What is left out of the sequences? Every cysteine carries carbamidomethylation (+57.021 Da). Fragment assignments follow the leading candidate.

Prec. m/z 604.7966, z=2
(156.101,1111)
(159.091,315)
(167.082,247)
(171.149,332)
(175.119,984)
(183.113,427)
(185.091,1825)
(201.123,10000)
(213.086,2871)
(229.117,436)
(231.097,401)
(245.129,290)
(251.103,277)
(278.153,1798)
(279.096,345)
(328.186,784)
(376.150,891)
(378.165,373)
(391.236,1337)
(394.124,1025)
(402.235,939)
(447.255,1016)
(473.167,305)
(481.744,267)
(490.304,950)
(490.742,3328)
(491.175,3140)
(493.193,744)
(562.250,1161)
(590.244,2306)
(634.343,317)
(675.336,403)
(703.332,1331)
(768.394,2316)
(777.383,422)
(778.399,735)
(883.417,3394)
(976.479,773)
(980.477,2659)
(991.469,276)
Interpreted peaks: 278.153 -> y2, 391.236 -> y3, 490.304 -> y4, 768.394 -> y6, 883.417 -> y7, 980.477 -> y8, 490.742 -> y8++, 229.117 -> b2, 201.123 -> a2, 185.091 -> int(PD-CO), 213.086 -> int(PD), 245.129 -> int(LM), 251.103 -> int(DY-CO), 279.096 -> int(DY), 328.186 -> int(DVL), 376.150 -> int(PDY), 378.165 -> int(YDV), 394.124 -> int(DYD), 491.175 -> int(PDYD), 493.193 -> int(DYDV), 590.244 -> int(PDYDV), 703.332 -> int(PDYDVL)
Candidates, best first:
* DIPDYDVLMK [99%]
Elemental formula: C54H85N11O18S | Calculated mass: 1207.5795 Da | Matched intensity: 80% | Neutral mass: 1207.579 Da

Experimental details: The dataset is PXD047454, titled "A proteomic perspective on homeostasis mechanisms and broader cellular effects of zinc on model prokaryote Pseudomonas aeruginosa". Taxonomy: Pseudomonas aeruginosa PAO1. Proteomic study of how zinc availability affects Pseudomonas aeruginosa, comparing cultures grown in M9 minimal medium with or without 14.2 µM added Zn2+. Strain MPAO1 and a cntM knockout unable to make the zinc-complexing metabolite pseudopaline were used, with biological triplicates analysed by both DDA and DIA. Recorded for this sample: material: cells; medium: M9 minimal medium; time: 16 h (mid-log phase). Enzyme: trypsin. Spectrometer: Q Exactive.